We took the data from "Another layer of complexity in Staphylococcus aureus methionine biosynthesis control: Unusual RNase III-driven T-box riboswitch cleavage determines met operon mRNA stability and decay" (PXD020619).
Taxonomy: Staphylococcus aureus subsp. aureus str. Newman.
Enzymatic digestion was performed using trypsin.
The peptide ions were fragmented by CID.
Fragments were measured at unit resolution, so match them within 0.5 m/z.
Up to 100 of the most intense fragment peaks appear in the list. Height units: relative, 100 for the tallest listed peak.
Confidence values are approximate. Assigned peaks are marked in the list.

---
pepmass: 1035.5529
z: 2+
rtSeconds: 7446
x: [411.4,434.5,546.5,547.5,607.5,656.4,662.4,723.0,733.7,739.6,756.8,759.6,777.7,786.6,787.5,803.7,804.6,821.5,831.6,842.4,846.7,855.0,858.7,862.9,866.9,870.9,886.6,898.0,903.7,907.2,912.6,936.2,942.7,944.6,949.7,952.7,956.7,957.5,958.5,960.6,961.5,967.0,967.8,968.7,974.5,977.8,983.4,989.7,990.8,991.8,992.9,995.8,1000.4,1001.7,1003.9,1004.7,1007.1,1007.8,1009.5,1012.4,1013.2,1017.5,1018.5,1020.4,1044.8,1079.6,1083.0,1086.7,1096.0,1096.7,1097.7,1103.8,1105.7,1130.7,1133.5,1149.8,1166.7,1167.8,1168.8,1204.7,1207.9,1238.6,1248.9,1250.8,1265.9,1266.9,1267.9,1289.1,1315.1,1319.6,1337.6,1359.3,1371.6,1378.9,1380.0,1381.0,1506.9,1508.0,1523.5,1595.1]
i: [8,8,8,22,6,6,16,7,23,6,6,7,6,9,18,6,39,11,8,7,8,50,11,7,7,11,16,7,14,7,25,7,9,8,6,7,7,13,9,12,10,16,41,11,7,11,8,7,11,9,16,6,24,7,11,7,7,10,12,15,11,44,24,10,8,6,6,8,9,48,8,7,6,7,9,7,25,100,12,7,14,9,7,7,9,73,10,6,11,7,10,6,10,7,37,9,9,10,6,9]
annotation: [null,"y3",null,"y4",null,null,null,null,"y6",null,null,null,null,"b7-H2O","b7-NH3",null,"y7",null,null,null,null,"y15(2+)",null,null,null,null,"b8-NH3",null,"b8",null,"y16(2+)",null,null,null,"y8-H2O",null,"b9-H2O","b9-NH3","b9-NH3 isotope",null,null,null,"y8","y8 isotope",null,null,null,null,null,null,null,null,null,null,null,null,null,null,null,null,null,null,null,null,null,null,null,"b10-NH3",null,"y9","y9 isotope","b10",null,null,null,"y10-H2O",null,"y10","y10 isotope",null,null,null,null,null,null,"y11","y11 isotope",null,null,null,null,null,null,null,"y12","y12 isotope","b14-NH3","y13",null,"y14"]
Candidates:
1) VFDNSQLVAEYAADIIR[Label:13C(6)15N(4)]K[Label:13C(6)15N(2)], 0.99
Modified residues: a heavy SILAC label on R17 and a heavy SILAC label on K18
Formula: C80[13C]12H146N18[15N]6O29
Precursor error: +0.0 ppm
Explained intensity: 49%
Bond coverage: 13 of 17
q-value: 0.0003
From protein: Uncharacterized protein (NWMN_1746, A0A0H3KHB9)
Neutral mass: 2069.091 Da
Residues the ladder does not order: V1-F2, A13-D14, I16-K18